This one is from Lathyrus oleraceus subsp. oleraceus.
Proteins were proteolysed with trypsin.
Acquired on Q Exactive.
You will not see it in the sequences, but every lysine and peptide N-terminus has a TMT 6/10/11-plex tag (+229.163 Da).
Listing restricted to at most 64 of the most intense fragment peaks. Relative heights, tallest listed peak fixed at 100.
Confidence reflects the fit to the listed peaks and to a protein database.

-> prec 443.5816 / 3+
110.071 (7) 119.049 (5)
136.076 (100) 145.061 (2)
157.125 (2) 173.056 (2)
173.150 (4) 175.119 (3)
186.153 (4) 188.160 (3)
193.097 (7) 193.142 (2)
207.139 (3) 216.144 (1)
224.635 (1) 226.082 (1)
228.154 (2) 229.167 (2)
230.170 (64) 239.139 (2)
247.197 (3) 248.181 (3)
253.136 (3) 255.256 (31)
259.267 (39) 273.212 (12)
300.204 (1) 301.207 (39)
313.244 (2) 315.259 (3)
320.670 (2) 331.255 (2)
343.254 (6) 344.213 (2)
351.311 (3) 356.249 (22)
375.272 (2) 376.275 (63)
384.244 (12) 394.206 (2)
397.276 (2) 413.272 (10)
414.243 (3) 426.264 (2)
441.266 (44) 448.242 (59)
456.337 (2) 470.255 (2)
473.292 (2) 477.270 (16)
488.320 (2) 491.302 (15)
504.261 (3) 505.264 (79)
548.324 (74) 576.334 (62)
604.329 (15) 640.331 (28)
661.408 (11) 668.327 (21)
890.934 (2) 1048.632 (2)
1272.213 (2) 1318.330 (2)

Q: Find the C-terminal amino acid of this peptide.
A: Lysine, K.

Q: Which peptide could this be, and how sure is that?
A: AM[Oxidation]GYLGDK [99%]

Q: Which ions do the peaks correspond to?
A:
y1	376.275
y2	491.302
y3	548.324
y4	661.408
b1	301.207
b2	448.242
b3	505.264
b4	668.327
y2-H2O	473.292
b2-CH4SO	384.244
b3-CH4SO	441.266
b4-CH4SO	604.329
a1	273.212
a3	477.270
a4	640.331
GD-CO internal	145.061
GD internal	173.056
imm(Y)	136.076
intact tag	230.170

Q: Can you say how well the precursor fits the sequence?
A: Against the calculated m/z of 443.5810, the error is +1.4 ppm.

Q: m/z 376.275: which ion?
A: That's y1 at m/z 376.275, in other words the last residue (K), charge 1+.

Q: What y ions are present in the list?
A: y1, y2, y3 and y4.